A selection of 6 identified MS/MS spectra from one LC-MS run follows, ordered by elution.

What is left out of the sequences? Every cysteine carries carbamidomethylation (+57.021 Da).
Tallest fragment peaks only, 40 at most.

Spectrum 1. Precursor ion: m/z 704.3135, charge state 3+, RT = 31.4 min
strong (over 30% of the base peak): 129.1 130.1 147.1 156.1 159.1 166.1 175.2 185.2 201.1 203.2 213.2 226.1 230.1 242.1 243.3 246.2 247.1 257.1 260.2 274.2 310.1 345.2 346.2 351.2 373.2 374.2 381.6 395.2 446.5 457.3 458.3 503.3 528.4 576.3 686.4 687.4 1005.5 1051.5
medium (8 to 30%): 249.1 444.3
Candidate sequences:
1. RGHPAGGEENMTETDAFYK as its M+1 isotope (prob. 99%)
Labelled peaks: 129.1: a1, 147.1: y1, 260.2: b5 2+, 310.1: y2, 351.2: b3, 381.6: b8 2+, 446.5: b9 2+, 457.3: y3, 503.3: b10 2+, 528.4: y4 or b15 3+, 576.3: b6

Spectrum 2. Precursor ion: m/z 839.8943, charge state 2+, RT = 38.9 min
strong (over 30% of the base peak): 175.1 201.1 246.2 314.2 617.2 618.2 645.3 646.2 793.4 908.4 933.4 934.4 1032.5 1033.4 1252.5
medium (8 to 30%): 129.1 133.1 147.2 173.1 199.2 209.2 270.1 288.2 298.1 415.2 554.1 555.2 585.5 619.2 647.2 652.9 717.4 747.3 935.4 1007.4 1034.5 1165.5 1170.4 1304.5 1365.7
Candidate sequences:
1. EALLSSAVDHGSDEVK with a sodium ion in place of a proton (+21.982 Da) (unlocalised) (prob. 90%)
Labelled peaks: 129.1: y1-H2O, 147.2: y1, 173.1: a2, 201.1: b2, 246.2: y2, 314.2: b3, 652.9: b13 2+, 717.4: b14 2+, 908.4: y8 or b9, 1007.4: y9, 1165.5: y11, 1252.5: y12, 1304.5: b13, 1365.7: y13

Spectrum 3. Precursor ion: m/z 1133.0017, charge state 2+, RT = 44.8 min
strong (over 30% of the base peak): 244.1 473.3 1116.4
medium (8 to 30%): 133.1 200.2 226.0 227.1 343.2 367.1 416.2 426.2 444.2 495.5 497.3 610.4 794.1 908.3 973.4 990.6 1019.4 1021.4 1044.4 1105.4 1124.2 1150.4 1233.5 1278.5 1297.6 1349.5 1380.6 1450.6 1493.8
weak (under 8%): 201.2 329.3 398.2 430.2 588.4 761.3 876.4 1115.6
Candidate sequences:
1. DQVTAQEIFQDNHEDGPTAK, carrying a sodium ion in place of a proton (+21.982 Da) at an undetermined site (prob. 90%)
Labelled peaks: 200.2: y2-H2O, 226.0: b2-H2O, 227.1: b2-NH3, 244.1: b2, 343.2: b3, 398.2: y4-H2O, 416.2: y4 or a4, 426.2: b4-H2O, 444.2: b4, 473.3: y5, 497.3: b5-H2O, 588.4: y6, 876.4: y15 2+, 1105.4: y10, 1124.2: precursor-H2O 2+, 1233.5: y11, 1297.6: b11, 1380.6: y12, 1493.8: y13

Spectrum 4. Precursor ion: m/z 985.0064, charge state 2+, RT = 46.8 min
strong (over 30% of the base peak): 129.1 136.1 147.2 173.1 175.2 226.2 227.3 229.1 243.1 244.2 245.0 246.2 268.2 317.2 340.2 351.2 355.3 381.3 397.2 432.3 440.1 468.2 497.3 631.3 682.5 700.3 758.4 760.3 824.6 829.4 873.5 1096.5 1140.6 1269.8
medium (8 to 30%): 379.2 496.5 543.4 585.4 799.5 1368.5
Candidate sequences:
1. EDLDKVEPAVIEAQN(+0.98)AVK (prob. 98%)
Labelled peaks: 129.1: y1-H2O, 147.2: y1, 246.2: y2, 317.2: y3, 340.2: b3-H2O, 432.3: y4, 543.4: y5-NH3, 631.3: y6, 700.3: b6, 760.3: y7, 829.4: b7, 873.5: y8, 1096.5: b10, 1140.6: y11, 1269.8: y12

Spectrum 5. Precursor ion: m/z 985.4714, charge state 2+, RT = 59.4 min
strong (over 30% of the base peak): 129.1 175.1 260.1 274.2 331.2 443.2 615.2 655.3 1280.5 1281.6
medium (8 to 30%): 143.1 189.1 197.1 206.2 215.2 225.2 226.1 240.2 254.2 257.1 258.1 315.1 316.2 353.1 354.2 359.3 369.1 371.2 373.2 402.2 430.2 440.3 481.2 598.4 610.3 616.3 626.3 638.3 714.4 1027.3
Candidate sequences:
1. AVMGAMKPGVWWPDMHR as its M+1 isotope (prob. 90%)
Labelled peaks: 143.1: a2, 175.1: y1, 274.2: a3, 331.2: a4, 359.3: b4, 402.2: a5, 430.2: b5, 443.2: y3, 638.3: y5-NH3, 655.3: y5, 1027.3: y7, 1280.5: y10, 1281.6: y10 13C

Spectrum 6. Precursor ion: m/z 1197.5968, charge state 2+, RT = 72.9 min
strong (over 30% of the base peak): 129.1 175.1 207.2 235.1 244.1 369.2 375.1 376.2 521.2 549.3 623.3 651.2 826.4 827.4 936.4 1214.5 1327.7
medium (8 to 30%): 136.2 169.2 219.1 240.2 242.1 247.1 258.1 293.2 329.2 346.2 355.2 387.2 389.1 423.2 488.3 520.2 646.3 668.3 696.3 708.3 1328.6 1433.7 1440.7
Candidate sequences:
1. QGTFPHGIDILTTADYFAVGNR as its M+1 isotope (prob. 90%)
Labelled peaks: 136.2: immonium Y, 169.2: b2-NH3, 175.1: y1, 329.2: y3-NH3, 346.2: y3, 646.3: y6-NH3, 651.2: b6-NH3, 668.3: b6, 708.3: b7-NH3, 826.4: y7, 827.4: y7 13C, 936.4: b9-NH3, 1214.5: y11, 1327.7: y12, 1328.6: y12 13C, 1440.7: y13

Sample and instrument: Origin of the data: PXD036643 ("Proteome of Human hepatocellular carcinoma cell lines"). The biological source of the sample is Homo sapiens. Proteomic profiling of nine commonly used hepatocellular carcinoma cell lines, with each cell line's digest fractionated by high-pH reversed-phase chromatography into six fractions and analysed by data-dependent LC-MS/MS. The aim is a proteome overview of the cell lines and a spectral library for DIA quantification. The runs here are the six fractions of one replicate of the HCCLM3 cell line. The digestion used trypsin. MS2 spectra: HCD, acquired on Q Exactive HF. Fragment m/z values are accurate only to about 0.5.